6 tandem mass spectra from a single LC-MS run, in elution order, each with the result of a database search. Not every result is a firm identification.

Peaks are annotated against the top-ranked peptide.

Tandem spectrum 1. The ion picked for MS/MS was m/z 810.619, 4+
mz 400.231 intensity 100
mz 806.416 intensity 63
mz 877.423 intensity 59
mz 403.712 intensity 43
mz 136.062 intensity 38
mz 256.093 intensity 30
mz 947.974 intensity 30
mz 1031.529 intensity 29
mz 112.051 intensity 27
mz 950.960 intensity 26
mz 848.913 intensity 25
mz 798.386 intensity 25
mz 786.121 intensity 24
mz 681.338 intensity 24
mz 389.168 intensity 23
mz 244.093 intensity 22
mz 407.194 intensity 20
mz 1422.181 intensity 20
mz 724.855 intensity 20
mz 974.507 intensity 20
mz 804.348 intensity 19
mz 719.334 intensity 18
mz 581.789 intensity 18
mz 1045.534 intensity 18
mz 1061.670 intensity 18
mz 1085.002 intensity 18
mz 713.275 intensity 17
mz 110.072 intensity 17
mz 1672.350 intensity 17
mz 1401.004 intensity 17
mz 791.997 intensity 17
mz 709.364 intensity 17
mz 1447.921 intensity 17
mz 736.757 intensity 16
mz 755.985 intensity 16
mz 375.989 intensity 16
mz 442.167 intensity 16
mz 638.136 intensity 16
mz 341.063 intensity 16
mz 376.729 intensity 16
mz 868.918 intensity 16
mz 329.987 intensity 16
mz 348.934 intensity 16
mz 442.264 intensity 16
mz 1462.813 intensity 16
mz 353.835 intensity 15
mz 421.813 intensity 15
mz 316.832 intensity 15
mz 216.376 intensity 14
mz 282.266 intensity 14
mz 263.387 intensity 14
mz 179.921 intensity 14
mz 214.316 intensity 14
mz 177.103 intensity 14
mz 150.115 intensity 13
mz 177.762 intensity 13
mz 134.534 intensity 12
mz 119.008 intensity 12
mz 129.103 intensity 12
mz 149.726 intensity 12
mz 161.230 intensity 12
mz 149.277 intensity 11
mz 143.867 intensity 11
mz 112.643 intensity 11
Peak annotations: 400.231 y3 +PQR, 709.364 y6 +PPD, 806.416 y7 +P, 403.712 y7^2, 974.507 y9 +PA, 1031.529 y10 +G, 755.985 b21^3, 1422.181 y27-H3PO4^2, 786.121 parent-H3PO4^4, 407.194 internal PPPD, 110.072 H immonium
Ranking:
1. [Acetyl]-AGQPSHMPHGGS[Phospho]PNHLC[Carbamidomethyl]HALGPAPPPDPQR: toss-up
2. [Acetyl]-AGQPS[Phospho]HMPHGGSPNHLC[Carbamidomethyl]HALGPAPPPDPQR: long shot

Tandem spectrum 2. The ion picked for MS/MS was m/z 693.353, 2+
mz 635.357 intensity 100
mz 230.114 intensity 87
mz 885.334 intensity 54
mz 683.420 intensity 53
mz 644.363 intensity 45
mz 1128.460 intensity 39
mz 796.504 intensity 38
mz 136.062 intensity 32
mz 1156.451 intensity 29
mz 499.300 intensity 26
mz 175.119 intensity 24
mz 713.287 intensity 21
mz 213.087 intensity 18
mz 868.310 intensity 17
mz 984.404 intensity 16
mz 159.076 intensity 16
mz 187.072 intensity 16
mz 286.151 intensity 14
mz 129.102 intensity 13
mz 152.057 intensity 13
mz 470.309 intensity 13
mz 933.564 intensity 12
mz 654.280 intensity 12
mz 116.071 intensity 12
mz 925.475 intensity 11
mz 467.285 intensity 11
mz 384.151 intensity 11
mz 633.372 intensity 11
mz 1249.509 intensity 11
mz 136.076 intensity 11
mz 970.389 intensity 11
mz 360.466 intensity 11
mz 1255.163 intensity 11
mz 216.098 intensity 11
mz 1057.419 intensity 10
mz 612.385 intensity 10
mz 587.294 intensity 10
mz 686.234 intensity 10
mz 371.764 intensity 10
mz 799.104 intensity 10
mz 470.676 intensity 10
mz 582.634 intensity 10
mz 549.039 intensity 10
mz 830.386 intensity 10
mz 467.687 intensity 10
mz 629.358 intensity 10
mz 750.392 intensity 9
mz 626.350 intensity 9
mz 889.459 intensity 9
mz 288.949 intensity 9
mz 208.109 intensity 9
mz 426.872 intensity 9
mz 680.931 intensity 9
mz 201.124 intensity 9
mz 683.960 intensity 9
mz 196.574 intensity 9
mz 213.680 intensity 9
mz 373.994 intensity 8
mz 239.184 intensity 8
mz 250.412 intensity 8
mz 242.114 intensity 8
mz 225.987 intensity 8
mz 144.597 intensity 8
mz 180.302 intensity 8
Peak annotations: 175.119 y1 +R, 499.300 y4 +PNI, 612.385 y5 +L, 683.420 y6 +A, 796.504 y7 +L, 933.564 y8 +H, 467.285 y8^2, 644.363 parent-H3PO4^2
Ranking:
1. S[Phospho]SPTHLALPNIR: likely
2. SS[Phospho]PTHLALPNIR: long shot
3. SSPT[Phospho]HLALPNIR: long shot
Organism: Mus musculus

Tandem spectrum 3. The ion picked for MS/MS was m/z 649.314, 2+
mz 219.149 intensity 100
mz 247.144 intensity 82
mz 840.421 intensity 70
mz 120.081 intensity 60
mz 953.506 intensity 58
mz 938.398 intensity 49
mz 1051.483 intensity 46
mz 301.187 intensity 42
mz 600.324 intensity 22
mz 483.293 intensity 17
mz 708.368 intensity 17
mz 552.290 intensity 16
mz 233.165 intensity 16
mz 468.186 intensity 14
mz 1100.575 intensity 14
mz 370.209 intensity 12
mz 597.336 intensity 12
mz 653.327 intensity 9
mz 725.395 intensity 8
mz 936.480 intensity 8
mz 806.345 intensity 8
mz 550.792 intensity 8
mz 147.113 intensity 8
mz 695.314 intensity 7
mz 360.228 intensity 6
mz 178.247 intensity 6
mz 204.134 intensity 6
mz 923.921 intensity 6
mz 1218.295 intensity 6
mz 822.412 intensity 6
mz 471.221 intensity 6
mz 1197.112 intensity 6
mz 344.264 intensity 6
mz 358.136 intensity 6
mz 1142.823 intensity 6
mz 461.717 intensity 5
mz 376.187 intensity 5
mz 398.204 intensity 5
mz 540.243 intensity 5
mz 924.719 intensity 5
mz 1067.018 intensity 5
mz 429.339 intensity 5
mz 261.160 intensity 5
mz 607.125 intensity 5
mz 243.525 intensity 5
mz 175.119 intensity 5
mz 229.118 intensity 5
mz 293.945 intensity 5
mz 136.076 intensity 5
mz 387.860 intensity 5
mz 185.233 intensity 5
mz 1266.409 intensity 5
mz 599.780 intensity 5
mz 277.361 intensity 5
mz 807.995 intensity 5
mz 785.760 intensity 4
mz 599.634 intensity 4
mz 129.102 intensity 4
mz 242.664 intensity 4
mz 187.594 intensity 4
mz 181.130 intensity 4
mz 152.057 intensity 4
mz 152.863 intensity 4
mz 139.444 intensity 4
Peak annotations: 147.113 y1 +K, 204.134 y2 +G, 301.187 y3 +P, 468.186 y4 +S[Phospho], 695.314 y6 +NL, 938.398 y8 +DQ, 1051.483 y9 +I, 599.780 y10^2 +F, 247.144 b2 +VF, 360.228 b3 +I, 129.102 y1-H2O, 370.209 y4-H3PO4, 483.293 y5-H3PO4, 597.336 y6-H3PO4, 725.395 y7-H3PO4, 806.345 y7-NH3, 840.421 y8-H3PO4, 953.506 y9-H3PO4, 1100.575 y10-H3PO4, 550.792 y10-H3PO4^2, 219.149 a2, 600.324 parent-H3PO4^2, 229.118 internal ID, 233.165 internal FI-CO, 261.160 internal FI, 358.136 internal DQN, 376.187 internal FID, 471.221 internal IDQN, 120.081 F immonium
Ranking:
1. VFIDQNLS[Phospho]PGK: near certain
Organism: Mus musculus

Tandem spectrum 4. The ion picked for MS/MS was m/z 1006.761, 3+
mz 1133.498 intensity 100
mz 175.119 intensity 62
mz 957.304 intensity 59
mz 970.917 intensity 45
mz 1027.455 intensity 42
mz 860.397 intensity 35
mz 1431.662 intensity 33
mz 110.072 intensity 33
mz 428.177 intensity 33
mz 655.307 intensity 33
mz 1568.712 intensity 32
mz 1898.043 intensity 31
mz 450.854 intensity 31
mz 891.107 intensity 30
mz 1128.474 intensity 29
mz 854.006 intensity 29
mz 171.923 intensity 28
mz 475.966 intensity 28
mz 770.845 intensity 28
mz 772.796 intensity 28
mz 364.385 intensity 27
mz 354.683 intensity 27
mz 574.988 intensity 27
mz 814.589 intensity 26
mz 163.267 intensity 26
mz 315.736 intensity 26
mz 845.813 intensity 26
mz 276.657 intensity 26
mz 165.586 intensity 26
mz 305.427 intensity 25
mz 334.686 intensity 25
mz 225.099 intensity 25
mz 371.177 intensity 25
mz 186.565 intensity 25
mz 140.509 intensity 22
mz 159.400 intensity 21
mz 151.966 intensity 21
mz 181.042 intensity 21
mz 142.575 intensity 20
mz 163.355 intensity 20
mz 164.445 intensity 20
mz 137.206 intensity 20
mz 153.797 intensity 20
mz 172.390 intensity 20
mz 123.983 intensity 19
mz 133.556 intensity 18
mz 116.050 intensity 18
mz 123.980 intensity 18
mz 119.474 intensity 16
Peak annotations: 175.119 y1 +R, 860.397 y7, 1431.662 y14, 1568.712 y15 +H, 970.917 y18^2 +PC[Carbamidomethyl]D, 1027.455 y19^2 +L, 1133.498 y21^2 +PD, 428.177 b5-H3PO4, 655.307 b7-H3PO4, 371.177 internal LPC[Carbamidomethyl], 110.072 H immonium
Ranking:
1. S[Phospho]ASAENIPDLPC[Carbamidomethyl]DHSGVEGAAGELC[Carbamidomethyl]PER: likely
2. SAS[Phospho]AENIPDLPC[Carbamidomethyl]DHSGVEGAAGELC[Carbamidomethyl]PER: long shot
Organism: Mus musculus

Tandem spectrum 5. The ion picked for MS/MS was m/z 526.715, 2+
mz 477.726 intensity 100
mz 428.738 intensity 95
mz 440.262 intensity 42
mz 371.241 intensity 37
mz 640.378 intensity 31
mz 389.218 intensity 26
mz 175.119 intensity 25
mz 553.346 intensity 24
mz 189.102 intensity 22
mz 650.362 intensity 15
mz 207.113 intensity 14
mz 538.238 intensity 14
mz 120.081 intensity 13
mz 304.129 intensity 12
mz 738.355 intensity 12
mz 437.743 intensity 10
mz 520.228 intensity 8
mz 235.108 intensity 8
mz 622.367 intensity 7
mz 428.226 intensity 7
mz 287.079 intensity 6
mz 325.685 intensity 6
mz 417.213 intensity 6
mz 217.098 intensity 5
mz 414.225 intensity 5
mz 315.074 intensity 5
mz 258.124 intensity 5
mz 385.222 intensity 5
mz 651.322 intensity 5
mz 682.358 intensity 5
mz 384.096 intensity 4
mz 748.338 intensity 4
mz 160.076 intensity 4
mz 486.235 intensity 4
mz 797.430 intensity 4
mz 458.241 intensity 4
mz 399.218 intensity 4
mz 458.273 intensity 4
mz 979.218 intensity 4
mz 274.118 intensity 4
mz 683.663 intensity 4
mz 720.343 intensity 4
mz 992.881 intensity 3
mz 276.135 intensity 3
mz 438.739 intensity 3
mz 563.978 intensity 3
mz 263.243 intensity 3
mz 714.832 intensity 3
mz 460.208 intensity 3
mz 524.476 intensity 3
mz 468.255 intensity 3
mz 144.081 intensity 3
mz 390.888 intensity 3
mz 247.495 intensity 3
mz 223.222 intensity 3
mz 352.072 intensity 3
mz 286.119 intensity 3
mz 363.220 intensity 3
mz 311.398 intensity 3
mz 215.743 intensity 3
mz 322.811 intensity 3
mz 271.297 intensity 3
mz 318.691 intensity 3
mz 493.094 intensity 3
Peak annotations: 175.119 y1 +R, 371.241 y3 +PV, 538.238 y4 +S[Phospho], 651.322 y5 +I, 738.355 y6 +S, 315.074 b2 +S[Phospho]F, 440.262 y4-H3PO4, 520.228 y4-H2O, 553.346 y5-H3PO4, 640.378 y6-H3PO4, 720.343 y6-H2O, 217.098 b2-H3PO4, 304.129 b3-H3PO4, 384.096 b3-H2O, 417.213 b4-H3PO4, 287.079 a2, 477.726 parent-H3PO4^2, 207.113 internal FS-CO, 235.108 internal FS, 120.081 F immonium
Ranking:
1. S[Phospho]FSIS[Phospho]PVR: near certain
Organism: Mus musculus

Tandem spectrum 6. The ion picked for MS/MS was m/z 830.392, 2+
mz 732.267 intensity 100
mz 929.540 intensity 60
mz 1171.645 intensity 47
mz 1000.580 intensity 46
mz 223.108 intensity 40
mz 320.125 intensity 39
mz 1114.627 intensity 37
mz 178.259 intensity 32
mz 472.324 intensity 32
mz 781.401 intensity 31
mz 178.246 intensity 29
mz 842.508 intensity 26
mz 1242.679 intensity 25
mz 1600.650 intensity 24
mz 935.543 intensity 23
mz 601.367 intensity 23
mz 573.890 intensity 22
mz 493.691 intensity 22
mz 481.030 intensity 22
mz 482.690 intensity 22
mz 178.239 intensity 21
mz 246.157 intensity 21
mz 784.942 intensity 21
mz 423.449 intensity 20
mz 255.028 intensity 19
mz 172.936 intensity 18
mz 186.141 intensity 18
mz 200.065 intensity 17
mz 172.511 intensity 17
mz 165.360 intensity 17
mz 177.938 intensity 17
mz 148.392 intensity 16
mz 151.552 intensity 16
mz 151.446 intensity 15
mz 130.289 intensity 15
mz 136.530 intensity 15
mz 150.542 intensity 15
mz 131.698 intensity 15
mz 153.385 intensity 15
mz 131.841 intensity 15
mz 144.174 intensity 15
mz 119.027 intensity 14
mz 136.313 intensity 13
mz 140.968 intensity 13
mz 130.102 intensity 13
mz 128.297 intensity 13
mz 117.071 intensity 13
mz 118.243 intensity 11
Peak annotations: 246.157 y2 +AR, 472.324 y4 +LL, 601.367 y5 +E, 842.508 y7 +QL, 929.540 y8 +S, 1000.580 y9 +A, 1114.627 y10 +N, 1171.645 y11 +G, 1242.679 y12 +A, 320.125 b3-H3PO4, 781.401 parent-H3PO4^2
Ranking:
1. S[Phospho]YSAGNASQLELLAR: likely
2. SYS[Phospho]AGNASQLELLAR: long shot
Organism: Mus musculus

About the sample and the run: The sample derives from Mus musculus. The study asks how loss of the nuclear-envelope phosphatase CTDNEP1 drives MYC-amplified medulloblastoma. Label-free phosphoproteomics compared primary cerebellar neural progenitor cells from Ctdnep1 conditional knockout mice with control mice to find candidate CTDNEP1 substrates. Sample conditions: material: cerebellar neural progenitor cells (primary culture); extract: phosphopeptides. Protease used: trypsin. Measured on LTQ Orbitrap Elite.